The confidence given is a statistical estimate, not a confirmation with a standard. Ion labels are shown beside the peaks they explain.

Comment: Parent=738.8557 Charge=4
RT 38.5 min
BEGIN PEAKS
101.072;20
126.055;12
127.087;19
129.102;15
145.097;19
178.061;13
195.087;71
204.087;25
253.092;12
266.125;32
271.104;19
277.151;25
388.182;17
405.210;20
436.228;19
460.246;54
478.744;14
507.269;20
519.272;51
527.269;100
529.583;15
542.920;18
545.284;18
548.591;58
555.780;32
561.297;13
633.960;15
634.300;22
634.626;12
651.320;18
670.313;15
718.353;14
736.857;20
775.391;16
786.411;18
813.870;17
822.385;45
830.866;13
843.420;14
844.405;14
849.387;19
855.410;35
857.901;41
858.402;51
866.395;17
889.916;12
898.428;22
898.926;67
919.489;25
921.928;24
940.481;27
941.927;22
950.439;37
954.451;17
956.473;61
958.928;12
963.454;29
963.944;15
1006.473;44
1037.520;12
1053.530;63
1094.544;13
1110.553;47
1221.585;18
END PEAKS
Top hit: unknown

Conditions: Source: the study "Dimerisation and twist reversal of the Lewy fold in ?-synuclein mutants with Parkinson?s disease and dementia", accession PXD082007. Derived from Homo sapiens. Sample conditions: material: brain; extract: sarkosyl-insoluble fraction; method: label-free LC-MS/MS, Q Exactive Plus. Protease for the digest: trypsin. Fragmentation type: HCD.